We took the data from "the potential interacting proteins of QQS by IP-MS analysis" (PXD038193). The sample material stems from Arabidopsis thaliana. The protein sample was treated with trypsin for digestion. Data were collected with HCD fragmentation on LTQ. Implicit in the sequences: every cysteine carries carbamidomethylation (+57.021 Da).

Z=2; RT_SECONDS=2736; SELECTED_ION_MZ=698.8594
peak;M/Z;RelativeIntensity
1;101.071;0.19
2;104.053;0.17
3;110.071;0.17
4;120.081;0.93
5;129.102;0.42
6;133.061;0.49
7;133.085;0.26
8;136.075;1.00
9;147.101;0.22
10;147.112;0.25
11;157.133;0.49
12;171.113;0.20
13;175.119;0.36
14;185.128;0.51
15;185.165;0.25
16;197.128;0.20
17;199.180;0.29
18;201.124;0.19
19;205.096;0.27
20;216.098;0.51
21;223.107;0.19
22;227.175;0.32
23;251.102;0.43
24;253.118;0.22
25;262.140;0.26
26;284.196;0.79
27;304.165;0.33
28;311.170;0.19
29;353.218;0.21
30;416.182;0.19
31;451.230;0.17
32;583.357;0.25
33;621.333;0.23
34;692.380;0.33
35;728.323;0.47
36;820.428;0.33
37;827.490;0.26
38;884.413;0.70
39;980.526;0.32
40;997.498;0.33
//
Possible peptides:
1) LASQLGVGFFDDK - 0.99
Modifications: none | Theoretical neutral mass: 1395.7034 Da | Precursor error: +0.6 ppm | Share of listed intensity explained: 36% | Source protein: Serine/threonine-protein phosphatase 2A 65 kDa regulatory subunit A beta isoform (PP2AA2, Q38950) | Position in protein: 424-436 | Taxon: Arabidopsis thaliana | Order not fixed by the main ion series: L1-A2, S3-Q4, G6-V7, G8-D11
Peak labels:
147.11: y1 +K
262.14: y2 +D
728.32: y6
884.41: y8 +GV
997.50: y9 +L
185.13: b2 +LA
129.10: y1-H2O
157.13: a2
304.17: int(VGF)
451.23: int(VGFF)
101.07: imm Q
120.08: imm F